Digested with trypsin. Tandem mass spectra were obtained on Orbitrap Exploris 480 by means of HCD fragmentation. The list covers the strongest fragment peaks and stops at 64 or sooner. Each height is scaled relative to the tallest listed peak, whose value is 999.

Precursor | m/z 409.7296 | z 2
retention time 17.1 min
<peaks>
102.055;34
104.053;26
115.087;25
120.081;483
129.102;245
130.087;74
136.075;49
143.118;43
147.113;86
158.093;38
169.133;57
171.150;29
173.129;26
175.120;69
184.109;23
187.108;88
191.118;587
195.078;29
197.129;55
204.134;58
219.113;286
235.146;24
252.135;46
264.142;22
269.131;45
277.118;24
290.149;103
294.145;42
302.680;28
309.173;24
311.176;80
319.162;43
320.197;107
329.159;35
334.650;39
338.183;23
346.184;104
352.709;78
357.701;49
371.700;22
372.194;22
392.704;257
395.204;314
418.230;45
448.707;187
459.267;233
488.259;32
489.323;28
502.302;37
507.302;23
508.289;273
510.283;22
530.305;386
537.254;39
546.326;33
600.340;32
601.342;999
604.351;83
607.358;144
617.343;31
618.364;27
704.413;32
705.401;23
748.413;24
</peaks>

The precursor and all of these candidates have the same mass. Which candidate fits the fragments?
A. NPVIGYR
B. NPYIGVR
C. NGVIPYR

Choice A (NPVIGYR).

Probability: 99%
Fragment matches:
- y3, 395.204
- y4, 508.289
- y5, 607.358
- b3, 311.176
- y6^2, 352.709
- y1, 175.120
- Y immonium, 136.075
- b3-NH3, 294.145
- y1-NH3, 158.093
- y6, 704.413
- b2-NH3, 195.078
- a2, 184.109
- y2, 338.183